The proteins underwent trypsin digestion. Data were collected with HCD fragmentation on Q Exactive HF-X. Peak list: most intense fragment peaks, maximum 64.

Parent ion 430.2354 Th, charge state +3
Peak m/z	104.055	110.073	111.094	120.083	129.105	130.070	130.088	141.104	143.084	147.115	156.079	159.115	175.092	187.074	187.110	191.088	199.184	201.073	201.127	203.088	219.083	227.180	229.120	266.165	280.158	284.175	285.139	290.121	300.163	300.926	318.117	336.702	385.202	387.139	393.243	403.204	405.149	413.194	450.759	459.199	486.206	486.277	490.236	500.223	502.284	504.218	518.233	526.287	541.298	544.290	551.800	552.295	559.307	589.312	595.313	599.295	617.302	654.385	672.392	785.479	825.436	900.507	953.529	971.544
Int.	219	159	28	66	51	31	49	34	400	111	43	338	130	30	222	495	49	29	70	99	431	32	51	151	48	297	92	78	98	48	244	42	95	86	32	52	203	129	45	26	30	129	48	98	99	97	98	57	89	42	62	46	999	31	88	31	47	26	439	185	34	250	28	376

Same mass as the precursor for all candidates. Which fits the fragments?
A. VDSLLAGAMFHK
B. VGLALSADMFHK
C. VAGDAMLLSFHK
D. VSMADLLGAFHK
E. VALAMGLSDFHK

D
Matched b and y ions stand at 3 for A, 3 for B, 3 for C, 17 for D and 4 for E.

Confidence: 0.99
Matched peaks:
immonium M	104.055
immonium H	110.073
immonium F	120.083
y1-H2O	129.105
y1-NH3	130.088
y1	147.115
a2	159.115
int. MA-CO	175.092
int. AD	187.074
b2	187.110
int. SM-CO	191.088
int. LL-CO	199.184
int. SM-H2O	201.073
int. DL-CO	201.127
int. MA	203.088
int. SM	219.083
int. LL	227.180
int. DL	229.120
y2-H2O	266.165
y5²⁺	280.158
y2	284.175
int. FH	285.139
int. SMA	290.121
int. MAD	318.117
y6²⁺	336.702
y7²⁺	393.243
int. SMAD	405.149
y8²⁺	450.759
b5-H2O	486.206
y9²⁺	486.277
y4	502.284
b5	504.218
y10²⁺	551.800
y5	559.307
a6	589.312
y11²⁺	595.313
b6-H2O	599.295
b6	617.302
y6	672.392
y7	785.479
y8	900.507
y9-H2O	953.529
y9	971.544